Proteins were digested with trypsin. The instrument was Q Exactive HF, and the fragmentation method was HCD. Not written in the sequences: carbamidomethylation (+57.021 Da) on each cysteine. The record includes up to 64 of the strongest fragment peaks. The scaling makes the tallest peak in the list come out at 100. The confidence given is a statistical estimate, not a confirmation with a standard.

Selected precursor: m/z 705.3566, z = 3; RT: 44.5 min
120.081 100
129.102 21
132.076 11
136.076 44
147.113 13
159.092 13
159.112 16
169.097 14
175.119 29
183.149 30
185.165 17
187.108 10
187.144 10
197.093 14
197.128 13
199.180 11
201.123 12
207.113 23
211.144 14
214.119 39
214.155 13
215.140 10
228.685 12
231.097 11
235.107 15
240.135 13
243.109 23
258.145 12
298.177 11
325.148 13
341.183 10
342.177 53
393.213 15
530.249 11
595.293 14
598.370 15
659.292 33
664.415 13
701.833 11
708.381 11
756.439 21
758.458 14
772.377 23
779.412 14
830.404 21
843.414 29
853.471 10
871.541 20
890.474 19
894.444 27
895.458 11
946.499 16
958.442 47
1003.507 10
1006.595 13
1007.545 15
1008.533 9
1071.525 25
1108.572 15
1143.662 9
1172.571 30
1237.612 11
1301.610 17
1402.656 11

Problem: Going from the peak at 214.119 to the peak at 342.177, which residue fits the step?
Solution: The step is 128.058; glutamine (Q) has residue mass 128.059 and matches it.

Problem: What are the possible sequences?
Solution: VNQIGSLTETLDAIEM(+15.99)AHR
Match confidence: very high, 99%

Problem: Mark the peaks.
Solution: 175.119 (y1), 530.249 (y4), 659.292 (y5), 772.377 (y6), 843.414 (y7), 958.442 (y8), 1071.525 (y9), 1172.571 (y10), 1301.610 (y11), 1402.656 (y12), 701.833 (y12(2+)), 830.404 (y15(2+)), 214.119 (b2), 342.177 (b3), 595.293 (y5-CH4SO), 708.381 (y6-CH4SO), 779.412 (y7-CH4SO), 894.444 (y8-CH4SO), 1108.572 (y10-CH4SO), 1237.612 (y11-CH4SO), 197.093 (b2-NH3), 325.148 (b3-NH3), 240.135 (IGS-H2O internal), 258.145 (IGS internal)

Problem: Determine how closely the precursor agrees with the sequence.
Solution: Since the calculated m/z is 705.3564, the error works out to +0.3 ppm.